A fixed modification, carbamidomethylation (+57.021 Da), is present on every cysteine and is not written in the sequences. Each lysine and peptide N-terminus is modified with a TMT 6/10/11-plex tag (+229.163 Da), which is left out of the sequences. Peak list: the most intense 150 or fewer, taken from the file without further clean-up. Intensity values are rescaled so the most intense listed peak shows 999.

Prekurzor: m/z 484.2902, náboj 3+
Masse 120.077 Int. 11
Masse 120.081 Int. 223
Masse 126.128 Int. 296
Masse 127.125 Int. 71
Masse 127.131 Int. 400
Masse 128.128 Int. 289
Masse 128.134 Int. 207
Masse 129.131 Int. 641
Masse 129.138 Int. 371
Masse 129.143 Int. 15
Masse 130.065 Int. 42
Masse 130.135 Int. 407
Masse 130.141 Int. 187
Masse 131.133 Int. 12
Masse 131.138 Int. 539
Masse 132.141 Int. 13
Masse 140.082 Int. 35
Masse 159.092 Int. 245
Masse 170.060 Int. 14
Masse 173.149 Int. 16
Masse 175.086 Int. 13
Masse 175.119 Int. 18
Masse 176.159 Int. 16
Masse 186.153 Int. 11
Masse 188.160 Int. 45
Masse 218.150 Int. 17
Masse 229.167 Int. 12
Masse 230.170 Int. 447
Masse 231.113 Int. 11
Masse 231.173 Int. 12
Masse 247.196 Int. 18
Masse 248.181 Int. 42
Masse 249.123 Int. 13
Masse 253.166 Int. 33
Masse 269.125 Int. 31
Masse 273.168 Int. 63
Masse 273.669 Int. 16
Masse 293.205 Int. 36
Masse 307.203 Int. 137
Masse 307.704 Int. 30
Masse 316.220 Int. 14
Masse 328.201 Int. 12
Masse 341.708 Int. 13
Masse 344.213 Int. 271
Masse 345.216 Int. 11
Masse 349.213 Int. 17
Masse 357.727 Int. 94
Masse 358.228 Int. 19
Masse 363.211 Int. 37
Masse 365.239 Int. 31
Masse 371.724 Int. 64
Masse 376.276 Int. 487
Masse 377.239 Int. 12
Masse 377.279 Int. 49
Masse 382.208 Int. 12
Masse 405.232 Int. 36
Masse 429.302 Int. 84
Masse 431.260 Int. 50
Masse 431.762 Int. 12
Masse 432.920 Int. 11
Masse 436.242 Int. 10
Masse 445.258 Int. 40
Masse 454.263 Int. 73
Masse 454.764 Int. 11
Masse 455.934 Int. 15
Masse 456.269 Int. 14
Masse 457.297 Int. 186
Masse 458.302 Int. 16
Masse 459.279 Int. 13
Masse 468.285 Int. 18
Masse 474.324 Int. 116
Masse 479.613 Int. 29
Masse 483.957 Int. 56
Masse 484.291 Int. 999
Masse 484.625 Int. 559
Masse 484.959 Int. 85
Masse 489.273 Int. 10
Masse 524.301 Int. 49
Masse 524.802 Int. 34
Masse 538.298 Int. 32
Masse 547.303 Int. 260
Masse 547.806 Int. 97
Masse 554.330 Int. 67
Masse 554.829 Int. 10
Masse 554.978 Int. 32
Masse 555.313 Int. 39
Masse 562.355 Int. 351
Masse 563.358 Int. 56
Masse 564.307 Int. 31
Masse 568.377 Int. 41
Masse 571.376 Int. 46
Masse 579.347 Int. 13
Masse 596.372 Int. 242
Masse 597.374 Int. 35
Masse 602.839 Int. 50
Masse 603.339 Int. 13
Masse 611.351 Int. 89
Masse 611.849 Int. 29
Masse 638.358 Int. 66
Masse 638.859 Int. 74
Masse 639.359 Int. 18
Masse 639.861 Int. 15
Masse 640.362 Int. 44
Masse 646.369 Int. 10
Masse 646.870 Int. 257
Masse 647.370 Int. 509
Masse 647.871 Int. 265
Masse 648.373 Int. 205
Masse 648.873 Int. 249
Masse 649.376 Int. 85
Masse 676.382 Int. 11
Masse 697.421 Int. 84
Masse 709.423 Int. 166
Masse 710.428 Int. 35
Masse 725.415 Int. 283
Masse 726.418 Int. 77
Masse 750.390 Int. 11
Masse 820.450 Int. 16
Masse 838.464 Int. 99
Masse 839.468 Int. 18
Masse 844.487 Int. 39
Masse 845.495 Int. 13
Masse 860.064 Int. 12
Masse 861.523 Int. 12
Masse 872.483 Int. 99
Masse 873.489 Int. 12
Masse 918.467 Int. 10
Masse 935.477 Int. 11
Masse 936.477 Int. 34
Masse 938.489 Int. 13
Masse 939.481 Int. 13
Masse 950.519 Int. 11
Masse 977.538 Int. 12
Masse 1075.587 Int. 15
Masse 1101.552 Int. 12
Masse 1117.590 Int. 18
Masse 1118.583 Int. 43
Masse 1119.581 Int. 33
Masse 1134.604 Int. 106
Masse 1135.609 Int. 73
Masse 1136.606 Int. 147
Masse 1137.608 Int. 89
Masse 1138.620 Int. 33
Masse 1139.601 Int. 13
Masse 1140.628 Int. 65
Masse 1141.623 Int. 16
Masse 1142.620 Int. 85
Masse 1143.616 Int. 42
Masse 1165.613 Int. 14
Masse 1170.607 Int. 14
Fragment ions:
  376.276 y(1)+
  562.355 y(2)+
  709.423 y(3)+
  838.464 y(4)+
  554.330 y(6)++
  344.213 b(1)+
  457.297 b(2)+
  307.203 b(3)++
  371.724 b(4)++
  445.258 b(5)++
  1075.587 b(6)+
  538.298 b(6)++
  273.168 y(2)-NH3++
  820.450 y(4)-H2O+
  977.538 y(5)-NH3+
  489.273 y(5)-NH3++
  596.372 b(3)-NH3+
  725.415 b(4)-NH3+
  363.211 b(4)-NH3++
  872.483 b(5)-NH3+
  316.220 a(1)+
  429.302 a(2)+
  484.291 p+++
  120.081 immonium F
  159.092 immonium W
  230.170 whole tag
  126.128 reporter ion
  127.125 reporter ion
  127.131 reporter ion
  128.128 reporter ion
  128.134 reporter ion
  129.131 reporter ion
  129.138 reporter ion
  129.143 reporter ion
  130.135 reporter ion
  130.141 reporter ion
  131.133 reporter ion
  131.138 reporter ion
  132.141 reporter ion isotope
  231.173 whole tag isotope
  273.669 y(2)-NH3++ isotope
  307.704 b(3)++ isotope
  345.216 b(1)+ isotope
  377.279 y(1)+ isotope
  458.302 b(2)+ isotope
  484.625 p+++ isotope
  484.959 p+++ 2nd isotope
  554.829 y(6)++ isotope
  563.358 y(2)+ isotope
  597.374 b(3)-NH3+ isotope
  710.428 y(3)+ isotope
  726.418 b(4)-NH3+ isotope
  839.468 y(4)+ isotope
  873.489 b(5)-NH3+ isotope
Top candidate: NLREFWK
Conf.: high
Modifications: only the fixed ones | Formula: C63[13C]8H109N15[15N]2O15 | Error: -0.7 ppm | Bond coverage: 6 of 6 | Organism: Homo sapiens | Neutral mass: 1449.849 Da

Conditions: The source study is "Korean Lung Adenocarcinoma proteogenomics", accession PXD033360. In terms of species, the sample is from Homo sapiens. The protease used was trypsin. Mass spectrometer Q Exactive, fragmentation HCD.